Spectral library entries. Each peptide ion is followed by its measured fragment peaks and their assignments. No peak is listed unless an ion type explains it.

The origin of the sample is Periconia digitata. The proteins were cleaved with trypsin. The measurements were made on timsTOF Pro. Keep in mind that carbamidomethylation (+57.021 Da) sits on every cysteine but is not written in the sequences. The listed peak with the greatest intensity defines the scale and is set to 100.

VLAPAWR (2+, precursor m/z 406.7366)
265.144 1 y4²⁺
344.167 2 y2-NH3
361.197 3 y2
415.202 1 y3-NH3
432.230 9 y3
512.255 4 y4-NH3
529.282 70 y4
583.290 4 y5-NH3
600.319 100 y5
713.405 52 y6
Match confidence: very strong

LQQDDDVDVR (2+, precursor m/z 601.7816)
242.146 2 b2
274.184 5 y2
370.206 3 b3
389.213 5 y3
472.198 2 y8-H2O²⁺
488.278 7 y4
536.232 6 y9-H2O²⁺
545.233 4 y9²⁺
718.334 12 y6
814.347 6 b7
833.357 38 y7
929.386 3 b8
943.412 4 y8-H2O
944.397 16 y8-NH3
961.416 100 y8
1072.448 31 y9-NH3
1089.478 5 y9
Match confidence: very strong

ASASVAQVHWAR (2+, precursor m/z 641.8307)
398.194 8 b5-H2O
417.207 2 b9-H2O²⁺
432.230 8 y3
434.233 9 y7²⁺
469.232 7 b6-H2O
487.243 2 b6
552.258 2 y4-NH3
569.292 17 y4
615.315 8 b7
632.823 13 precursor-H2O²⁺
668.359 15 y5
796.414 35 y6
823.439 3 a9
850.421 4 y7-NH3
851.424 9 b9
867.449 50 y7
966.530 10 y8
1053.578 11 y9
1124.592 19 y10
1211.609 2 y11
1282.658 100 precursor
Match confidence: very strong